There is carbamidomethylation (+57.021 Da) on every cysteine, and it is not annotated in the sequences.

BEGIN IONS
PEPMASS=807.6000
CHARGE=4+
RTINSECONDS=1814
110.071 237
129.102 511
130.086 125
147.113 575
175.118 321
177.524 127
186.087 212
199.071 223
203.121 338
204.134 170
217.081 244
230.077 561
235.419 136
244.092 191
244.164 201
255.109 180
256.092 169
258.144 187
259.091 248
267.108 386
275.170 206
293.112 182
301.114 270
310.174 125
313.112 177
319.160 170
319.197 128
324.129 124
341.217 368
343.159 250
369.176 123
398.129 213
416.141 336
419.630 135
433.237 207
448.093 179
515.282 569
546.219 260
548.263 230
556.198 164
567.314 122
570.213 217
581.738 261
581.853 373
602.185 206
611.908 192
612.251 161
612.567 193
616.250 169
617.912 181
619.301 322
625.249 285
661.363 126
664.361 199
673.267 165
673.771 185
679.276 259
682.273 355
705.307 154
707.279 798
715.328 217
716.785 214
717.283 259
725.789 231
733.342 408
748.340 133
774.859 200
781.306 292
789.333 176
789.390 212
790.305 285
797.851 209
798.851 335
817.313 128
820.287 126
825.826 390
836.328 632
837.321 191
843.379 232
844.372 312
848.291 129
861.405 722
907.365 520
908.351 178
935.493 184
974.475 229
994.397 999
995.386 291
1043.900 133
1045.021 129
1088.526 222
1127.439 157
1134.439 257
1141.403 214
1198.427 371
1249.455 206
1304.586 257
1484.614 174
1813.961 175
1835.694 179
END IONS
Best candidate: HETSDHPTEGASNSEANSADTNIQNADNATK isolated at M+1
Chance of being right: 0.85
Other contenders: something unlisted, 0.15
Mods: none
Molecular formula: C126H196N42O58
Monoisotopic mass: 3225.3679 Da
Share of listed intensity explained: 42%
Residues whose order the peaks leave open: H1-E2, T3-D5, P7-G10, N17-S18, D20-T21, A29-T30
Fragment assignments:
imm. H 110.071
y1-H2O 129.102
y1-NH3 130.086
y1 147.113
b2 267.108
internal-NAD 301.114
y3 319.197
y4 433.237
b10++ 546.219
y5 548.263
b5 570.213
b11++ 581.738
b12-H2O++ 616.250
b18+++ 617.912
y6 619.301
b12++ 625.249
b13-H2O++ 673.267
b13-NH3++ 673.771
a6 679.276
b13++ 682.273
b6 707.279
y7-H2O 715.328
b14-H2O++ 716.785
b14-NH3++ 717.283
b14++ 725.789
y7 733.342
b15-H2O++ 781.306
b23+++ 789.333
b15++ 790.305
b16-NH3++ 817.313
b16++ 825.826
y8-H2O 843.379
y8-NH3 844.372
y8 861.405
y9 974.475
y10 1088.526
y12 1304.586

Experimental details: The sample is from Homo sapiens. Experimental condition: clinical group: histologically normal; time: adult; material: B cells; extract: basic reversed-phase peptide fractionation; method: basic reversed-phase fractionation, LTQ Orbitrap Elite; fraction: 09. Digestion: trypsin. These are HCD spectra.